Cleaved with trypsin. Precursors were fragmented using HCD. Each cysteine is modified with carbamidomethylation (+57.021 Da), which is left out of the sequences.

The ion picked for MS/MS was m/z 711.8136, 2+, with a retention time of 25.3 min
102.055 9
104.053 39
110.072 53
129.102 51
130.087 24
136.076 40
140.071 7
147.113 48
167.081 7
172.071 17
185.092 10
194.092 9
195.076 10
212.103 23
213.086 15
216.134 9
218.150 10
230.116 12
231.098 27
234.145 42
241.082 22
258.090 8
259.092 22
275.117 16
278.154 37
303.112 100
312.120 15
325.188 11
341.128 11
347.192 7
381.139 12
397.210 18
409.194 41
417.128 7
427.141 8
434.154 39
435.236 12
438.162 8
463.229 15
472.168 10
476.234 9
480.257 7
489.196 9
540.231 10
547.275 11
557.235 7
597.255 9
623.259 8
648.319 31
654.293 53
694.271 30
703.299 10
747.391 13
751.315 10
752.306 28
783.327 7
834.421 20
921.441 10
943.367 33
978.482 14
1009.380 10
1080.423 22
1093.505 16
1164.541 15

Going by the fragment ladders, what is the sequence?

Precursor m/z 711.8136, charge 2+, neutral mass 1421.613 Da.

The y series is read from the C-terminus and starts from water plus a proton (19.018):
y1 147.113: +128.095 = K
y2 234.145: +87.032 = S
y3 397.210: +163.065 = Y
y4 557.235: +160.025 = C(+57.02)
y5 654.293: +97.058 = P
y6 783.327: +129.034 = E
y7 943.367: +160.040 = C(+57.02)
y8 1080.423: +137.056 = H
Between the last y ion and the whole peptide (MH+): 342.20 = perhaps R + W (order unknown)

Here is the b series, read from the N-terminus and starting from a proton (1.007):
b2 230.116: +229.109 = perhaps Q + T (order unknown)
b4 480.257: +250.141 = perhaps H + L/I (order unknown)

Given the precursor mass, the b ion at 230.116 and the y ion at 1080.423 break bonds that are 113.09 apart: L/I

Reading, N- to C-terminus: [gap 229.109]LHCEPCYSK (unresolved stretches are given as masses). Leu and Ile weigh the same, so both are written L.

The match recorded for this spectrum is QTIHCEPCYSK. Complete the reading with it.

Gap 229.109 -> QT (229.106)
The whole peptide comes to 1421.607 Da, against 1421.613 measured.

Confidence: confident, 99%
Ions assigned: 654.29: y5 | 110.07: immonium H | 129.10: y1-H2O | 147.11: y1 | 234.15: y2 | 136.08: immonium Y | 943.37: y7 | 752.31: b6-NH3 | 130.09: y1-NH3 | 212.10: b2-H2O | 1080.42: y8 | 397.21: y3 | 463.23: b4-NH3 | 213.09: b2-NH3 | 230.12: b2 | 325.19: b3-H2O | 1009.38: b8-NH3 | 703.30: p-NH3^2 | 751.32: b6-H2O | 597.26: y9^2 | 216.13: y2-H2O | 102.06: immonium E | 623.26: b5-NH3 | 258.09: internal-PC | 427.14: internal-HCE | 557.24: y4 | 783.33: y6 | 480.26: b4